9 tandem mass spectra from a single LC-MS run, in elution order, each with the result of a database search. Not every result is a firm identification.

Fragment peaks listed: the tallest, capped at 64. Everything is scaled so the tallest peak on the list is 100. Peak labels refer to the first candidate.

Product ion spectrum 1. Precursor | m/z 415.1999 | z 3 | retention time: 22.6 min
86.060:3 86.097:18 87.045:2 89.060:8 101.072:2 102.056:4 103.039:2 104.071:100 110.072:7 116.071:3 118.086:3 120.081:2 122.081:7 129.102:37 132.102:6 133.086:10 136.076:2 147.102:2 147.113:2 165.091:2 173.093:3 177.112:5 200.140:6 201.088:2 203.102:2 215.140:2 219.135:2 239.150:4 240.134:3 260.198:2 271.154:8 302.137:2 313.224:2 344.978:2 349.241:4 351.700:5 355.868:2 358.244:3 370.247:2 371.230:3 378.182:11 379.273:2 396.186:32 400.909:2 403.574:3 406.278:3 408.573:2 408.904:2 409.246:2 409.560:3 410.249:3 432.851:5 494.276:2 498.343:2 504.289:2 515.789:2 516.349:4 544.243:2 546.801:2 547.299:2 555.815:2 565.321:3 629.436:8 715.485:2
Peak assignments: none made
Likeliest peptide: no confident match

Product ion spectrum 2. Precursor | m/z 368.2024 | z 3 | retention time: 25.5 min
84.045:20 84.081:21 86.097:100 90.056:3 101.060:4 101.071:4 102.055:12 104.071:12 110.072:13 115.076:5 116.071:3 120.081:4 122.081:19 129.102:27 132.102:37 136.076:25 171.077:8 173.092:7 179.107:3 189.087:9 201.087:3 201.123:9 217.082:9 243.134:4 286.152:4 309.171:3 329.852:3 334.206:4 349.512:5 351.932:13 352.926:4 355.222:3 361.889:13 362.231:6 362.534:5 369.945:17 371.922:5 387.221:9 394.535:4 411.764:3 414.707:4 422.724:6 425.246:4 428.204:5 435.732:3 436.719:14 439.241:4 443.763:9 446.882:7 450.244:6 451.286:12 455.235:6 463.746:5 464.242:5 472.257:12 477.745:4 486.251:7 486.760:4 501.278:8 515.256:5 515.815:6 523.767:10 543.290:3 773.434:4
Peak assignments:
y1 +L	132.102
y6	773.434
y6^2+	387.221
y7^2+ +I	443.763
y8^2+ +D	501.278
b2 +TD	217.082
b8^2+	486.251
y6-64^2+	355.222
y7-64^2+	411.764
b8-17^2+	477.745
a2	189.087
immonium K-17	84.081
immonium L/I	86.097
immonium H	110.072
Likeliest peptide: TDITM(ox)KHKL - 75%; alternatively something else - 25%

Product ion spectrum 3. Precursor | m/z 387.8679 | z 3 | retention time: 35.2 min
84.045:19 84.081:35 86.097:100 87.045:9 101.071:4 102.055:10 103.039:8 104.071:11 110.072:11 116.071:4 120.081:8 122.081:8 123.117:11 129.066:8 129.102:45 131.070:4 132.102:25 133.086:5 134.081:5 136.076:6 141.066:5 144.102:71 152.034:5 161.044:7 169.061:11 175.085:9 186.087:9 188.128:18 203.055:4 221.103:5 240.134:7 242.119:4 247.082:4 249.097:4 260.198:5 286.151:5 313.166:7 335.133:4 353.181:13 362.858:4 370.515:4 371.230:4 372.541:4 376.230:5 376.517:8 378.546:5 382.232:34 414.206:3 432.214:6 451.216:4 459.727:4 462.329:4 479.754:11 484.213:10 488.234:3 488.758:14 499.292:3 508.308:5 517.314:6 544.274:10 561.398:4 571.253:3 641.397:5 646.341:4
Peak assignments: none made
Likeliest peptide: no peptide assigned

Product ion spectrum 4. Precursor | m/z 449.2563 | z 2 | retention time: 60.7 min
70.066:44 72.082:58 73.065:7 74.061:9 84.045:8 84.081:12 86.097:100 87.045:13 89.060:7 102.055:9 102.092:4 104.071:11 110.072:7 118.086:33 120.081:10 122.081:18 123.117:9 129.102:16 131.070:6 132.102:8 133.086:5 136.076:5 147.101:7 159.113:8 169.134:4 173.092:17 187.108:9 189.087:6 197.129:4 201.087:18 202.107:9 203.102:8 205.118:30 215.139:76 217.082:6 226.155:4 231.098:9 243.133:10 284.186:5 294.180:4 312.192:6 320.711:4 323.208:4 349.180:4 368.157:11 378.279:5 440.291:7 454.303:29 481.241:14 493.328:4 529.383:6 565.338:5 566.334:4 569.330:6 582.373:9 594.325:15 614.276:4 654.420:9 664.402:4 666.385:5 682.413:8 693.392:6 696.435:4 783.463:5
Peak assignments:
y1 +V	118.086
y2 +S	205.118
b2 +TE	231.098
b3 +H	368.157
b4 +I	481.241
b5 +L	594.325
b6 +V	693.392
y2-18	187.108
a1	74.061
a2	203.102
a5	566.334
immonium V	72.082
immonium E-18	84.045
immonium L/I	86.097
immonium E	102.055
immonium H	110.072
Likeliest peptide: TEHILVSV - 95%
Chemical formula: C40H68N10O13
Calculated monoisotopic mass: 896.4967 Da
Explained intensity: 41%

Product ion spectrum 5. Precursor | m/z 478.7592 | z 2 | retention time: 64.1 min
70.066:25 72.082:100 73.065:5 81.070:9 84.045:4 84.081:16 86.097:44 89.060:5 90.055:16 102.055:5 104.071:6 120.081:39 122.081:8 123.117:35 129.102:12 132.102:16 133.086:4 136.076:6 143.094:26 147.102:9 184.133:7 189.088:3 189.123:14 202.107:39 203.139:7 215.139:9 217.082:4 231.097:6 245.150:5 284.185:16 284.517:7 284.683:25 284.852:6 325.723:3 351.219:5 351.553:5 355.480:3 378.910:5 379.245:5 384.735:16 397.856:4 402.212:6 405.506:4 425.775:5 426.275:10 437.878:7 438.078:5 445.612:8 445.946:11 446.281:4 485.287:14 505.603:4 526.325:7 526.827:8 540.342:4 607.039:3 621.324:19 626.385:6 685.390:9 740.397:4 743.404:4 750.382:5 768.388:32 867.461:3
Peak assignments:
y1 +A	90.055
y2 +V	189.123
b5	621.324
b6 +F	768.388
b7 +V	867.461
b6-18	750.382
a6	740.397
immonium V	72.082
immonium E-18	84.045
immonium K-17	84.081
immonium L/I	86.097
immonium E	102.055
immonium F	120.081
immonium Y	136.076
Likeliest peptide: KEISYFVA - 45%; alternatively something else - 55%

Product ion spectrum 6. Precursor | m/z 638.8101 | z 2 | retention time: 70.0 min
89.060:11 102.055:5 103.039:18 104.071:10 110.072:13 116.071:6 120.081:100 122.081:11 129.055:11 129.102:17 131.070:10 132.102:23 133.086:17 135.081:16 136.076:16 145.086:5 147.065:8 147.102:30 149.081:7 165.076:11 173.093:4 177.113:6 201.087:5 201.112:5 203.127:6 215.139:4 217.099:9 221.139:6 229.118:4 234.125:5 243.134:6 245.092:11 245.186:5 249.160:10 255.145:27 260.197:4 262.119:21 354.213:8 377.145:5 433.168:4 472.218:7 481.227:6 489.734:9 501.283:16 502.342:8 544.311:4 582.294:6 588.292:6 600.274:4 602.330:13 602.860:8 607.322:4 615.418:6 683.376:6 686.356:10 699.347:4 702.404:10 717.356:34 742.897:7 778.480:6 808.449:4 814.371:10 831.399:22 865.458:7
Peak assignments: none made
Likeliest peptide: not identified

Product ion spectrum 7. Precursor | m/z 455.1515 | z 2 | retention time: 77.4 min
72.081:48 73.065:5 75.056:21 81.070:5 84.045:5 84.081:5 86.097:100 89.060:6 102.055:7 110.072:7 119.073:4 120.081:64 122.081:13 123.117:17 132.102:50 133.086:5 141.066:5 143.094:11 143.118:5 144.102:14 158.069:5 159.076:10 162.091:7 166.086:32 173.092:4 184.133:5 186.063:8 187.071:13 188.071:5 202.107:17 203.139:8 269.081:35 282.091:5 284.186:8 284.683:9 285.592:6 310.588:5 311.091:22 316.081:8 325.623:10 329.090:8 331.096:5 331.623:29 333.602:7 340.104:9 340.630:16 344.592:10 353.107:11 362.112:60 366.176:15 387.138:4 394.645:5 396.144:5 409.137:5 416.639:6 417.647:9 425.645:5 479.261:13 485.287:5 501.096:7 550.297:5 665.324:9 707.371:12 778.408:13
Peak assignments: none made
Likeliest peptide: no peptide assigned

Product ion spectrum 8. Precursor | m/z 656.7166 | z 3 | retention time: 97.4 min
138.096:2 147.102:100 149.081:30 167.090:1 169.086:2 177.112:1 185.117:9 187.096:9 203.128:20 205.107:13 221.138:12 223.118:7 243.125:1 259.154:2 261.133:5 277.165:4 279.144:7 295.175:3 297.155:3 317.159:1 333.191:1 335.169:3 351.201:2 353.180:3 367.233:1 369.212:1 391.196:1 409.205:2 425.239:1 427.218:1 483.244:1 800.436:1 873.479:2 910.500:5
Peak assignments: none made
Likeliest peptide: no peptide assigned

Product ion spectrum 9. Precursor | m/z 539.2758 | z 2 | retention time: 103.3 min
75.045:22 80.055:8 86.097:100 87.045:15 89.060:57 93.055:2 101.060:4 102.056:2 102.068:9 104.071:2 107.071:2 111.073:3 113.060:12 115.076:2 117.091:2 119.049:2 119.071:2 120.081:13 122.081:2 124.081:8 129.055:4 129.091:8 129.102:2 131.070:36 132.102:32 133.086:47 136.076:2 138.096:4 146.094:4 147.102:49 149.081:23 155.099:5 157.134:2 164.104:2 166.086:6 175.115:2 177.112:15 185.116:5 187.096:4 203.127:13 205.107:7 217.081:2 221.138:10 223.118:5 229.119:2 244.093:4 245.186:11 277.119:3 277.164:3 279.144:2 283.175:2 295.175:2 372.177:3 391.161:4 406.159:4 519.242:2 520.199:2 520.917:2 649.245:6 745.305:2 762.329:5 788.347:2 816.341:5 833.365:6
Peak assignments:
y1 +L	132.102
y2 +I	245.186
b2 +NE	244.093
b3 +F	391.161
b4 +E	520.199
b5 +E	649.245
b6 +L	762.329
b7 +A	833.365
b6-17	745.305
b7-17	816.341
int EEL	372.177
int EFE	406.159
int FEEL	519.242
immonium L/I	86.097
immonium E	102.056
immonium F	120.081
Likeliest peptide: NEFEELAIL - 98%
Chemical formula: C49H76N10O17
Calculated monoisotopic mass: 1076.5390 Da
Explained intensity: 32%

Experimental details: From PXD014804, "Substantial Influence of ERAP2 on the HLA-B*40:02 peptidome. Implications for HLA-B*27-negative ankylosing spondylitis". Species sampled: Homo sapiens. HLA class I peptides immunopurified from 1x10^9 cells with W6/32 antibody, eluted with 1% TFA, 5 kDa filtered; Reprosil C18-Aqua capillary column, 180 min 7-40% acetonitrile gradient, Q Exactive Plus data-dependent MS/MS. Experimental condition: strain: HMy2.C1R transfected with HLA-B*40:02; material: B lymphoblastoid cells; extract: HLA class I-bound peptides (W6/32 immunoaffinity, acid elution). Digestion protocol: none (no protease). Acquired with HCD fragmentation.